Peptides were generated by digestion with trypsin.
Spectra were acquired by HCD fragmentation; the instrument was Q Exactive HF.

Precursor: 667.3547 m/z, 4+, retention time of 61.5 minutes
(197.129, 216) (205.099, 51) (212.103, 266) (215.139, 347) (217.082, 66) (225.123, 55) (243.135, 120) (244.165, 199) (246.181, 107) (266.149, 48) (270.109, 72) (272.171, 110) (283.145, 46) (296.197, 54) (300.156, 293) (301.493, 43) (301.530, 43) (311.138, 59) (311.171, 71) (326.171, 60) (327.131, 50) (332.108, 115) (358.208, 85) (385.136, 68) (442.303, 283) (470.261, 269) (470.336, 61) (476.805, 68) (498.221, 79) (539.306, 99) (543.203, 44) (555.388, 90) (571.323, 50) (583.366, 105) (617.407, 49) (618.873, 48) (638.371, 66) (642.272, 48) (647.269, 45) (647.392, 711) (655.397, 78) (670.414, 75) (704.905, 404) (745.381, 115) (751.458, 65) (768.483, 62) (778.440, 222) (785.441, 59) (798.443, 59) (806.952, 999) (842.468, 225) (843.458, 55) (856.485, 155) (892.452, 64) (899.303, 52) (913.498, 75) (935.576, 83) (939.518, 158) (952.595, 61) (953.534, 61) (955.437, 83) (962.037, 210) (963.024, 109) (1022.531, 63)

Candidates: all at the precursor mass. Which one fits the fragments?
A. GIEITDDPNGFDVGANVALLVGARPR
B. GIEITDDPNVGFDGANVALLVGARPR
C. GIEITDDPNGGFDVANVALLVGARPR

Answer B: GIEITDDPNVGFDGANVALLVGARPR. Matches (b and y ions) = 14 for A, 17 for B and 13 for C.

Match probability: 99%
Interpreted peaks:
y2: 272.171
y6: 655.397
y7: 768.483
y9: 952.595
y9^2: 476.805
y11^2: 583.366
y12^2: 618.873
y13^2: 647.392
y14^2: 704.905
y15^2: 778.440
y16^2: 806.952
y17^2: 856.485
y17^3: 571.323
y18^2: 913.498
y19^2: 962.037
b3: 300.156
b9: 955.437
y5-NH3: 539.306
y6-NH3: 638.371
y7-NH3: 751.458
y9-NH3: 935.576
y16-NH3^2: 798.443
y19-NH3^2: 953.534
internal-IT-H2O: 197.129
internal-GF: 205.099
internal-PN: 212.103
internal-IT: 215.139
internal-TD: 217.082
internal-IE-H2O: 225.123
internal-IE: 243.135
internal-PNV: 311.171
internal-DPN: 327.131
internal-TDD: 332.108